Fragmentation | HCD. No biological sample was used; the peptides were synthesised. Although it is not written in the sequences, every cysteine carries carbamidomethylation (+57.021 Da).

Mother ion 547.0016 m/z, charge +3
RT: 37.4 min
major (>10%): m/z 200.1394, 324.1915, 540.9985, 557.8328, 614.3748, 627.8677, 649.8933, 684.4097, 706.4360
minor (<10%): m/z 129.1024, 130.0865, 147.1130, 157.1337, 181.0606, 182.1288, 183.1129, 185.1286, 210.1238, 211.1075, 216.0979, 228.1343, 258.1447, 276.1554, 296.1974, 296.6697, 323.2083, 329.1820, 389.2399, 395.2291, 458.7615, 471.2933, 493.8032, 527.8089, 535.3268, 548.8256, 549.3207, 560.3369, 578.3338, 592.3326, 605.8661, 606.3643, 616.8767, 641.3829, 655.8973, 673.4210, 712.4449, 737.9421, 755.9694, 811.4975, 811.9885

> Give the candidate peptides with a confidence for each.
* QVLALQTQRVLLEK	high, 99%

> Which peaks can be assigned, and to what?
y1-H2O = 129.1024; y1-NH3 = 130.0865; y1 = 147.1130; internal LA-CO = 157.1337; internal LA = 185.1286; a2 = 200.1394; b2-H2O = 210.1238; b2-NH3 = 211.1075; b2 = 228.1343; y2-H2O = 258.1447; y2 = 276.1554; b3-H2O = 323.2083; b3-NH3 = 324.1915; y3 = 389.2399; b4-NH3 = 395.2291; y12+++ = 471.2933; y8++ = 493.8032; p-H2O+++ = 540.9985; y9-H2O++ = 548.8256; y9-NH3++ = 549.3207; y9++ = 557.8328; b10-H2O++ = 560.3369; y10-NH3++ = 605.8661; y10++ = 614.3748; b11-H2O++ = 616.8767; y11-NH3++ = 641.3829; y11++ = 649.8933; b12-H2O++ = 673.4210; y12++ = 706.4360; b13-H2O++ = 737.9421; y13++ = 755.9694